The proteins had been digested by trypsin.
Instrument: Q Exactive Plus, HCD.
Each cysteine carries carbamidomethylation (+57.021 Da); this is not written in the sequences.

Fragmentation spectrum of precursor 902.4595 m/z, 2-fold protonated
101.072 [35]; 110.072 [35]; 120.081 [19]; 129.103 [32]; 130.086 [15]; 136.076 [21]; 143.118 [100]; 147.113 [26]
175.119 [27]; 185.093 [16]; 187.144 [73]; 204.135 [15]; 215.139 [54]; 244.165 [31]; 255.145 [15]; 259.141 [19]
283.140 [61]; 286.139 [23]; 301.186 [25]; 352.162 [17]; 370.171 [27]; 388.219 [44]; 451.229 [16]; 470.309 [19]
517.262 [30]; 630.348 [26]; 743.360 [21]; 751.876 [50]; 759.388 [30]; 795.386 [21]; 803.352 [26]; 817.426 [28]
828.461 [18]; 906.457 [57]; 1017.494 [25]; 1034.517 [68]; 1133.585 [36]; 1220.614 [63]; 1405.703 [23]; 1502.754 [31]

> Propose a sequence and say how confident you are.
TLSPGQSVQFEIESGPK
How sure: very high, 99%
Other contenders: n/a

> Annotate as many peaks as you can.
101.07: imm Q | 120.08: imm F | 129.10: y1-H2O | 130.09: y1-NH3 | 147.11: y1 | 185.09: int. SP | 187.14: a2 | 215.14: b2 | 244.17: y2 | 283.14: int. PGQ | 301.19: y3 | 370.17: int. SPGQ | 388.22: y4 | 517.26: y5 | 630.35: y6 | 743.36: y14-NH3²⁺ | 751.88: y14²⁺ | 759.39: y7 | 795.39: y15²⁺ | 906.46: y8 | 1017.49: y9-NH3 | 1034.52: y9 | 1133.59: y10 | 1220.61: y11 | 1405.70: y13 | 1502.75: y14

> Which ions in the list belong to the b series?
b2.

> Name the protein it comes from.
Cold shock domain protein CspD (A1356_06630, A0A291IEX8, Methylomonas koyamae), residues 41 to 57.

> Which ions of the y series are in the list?
y1, y2, y3, y4, y5, y6, y7, y8, y9, y10, y11, y13, y14 and y15.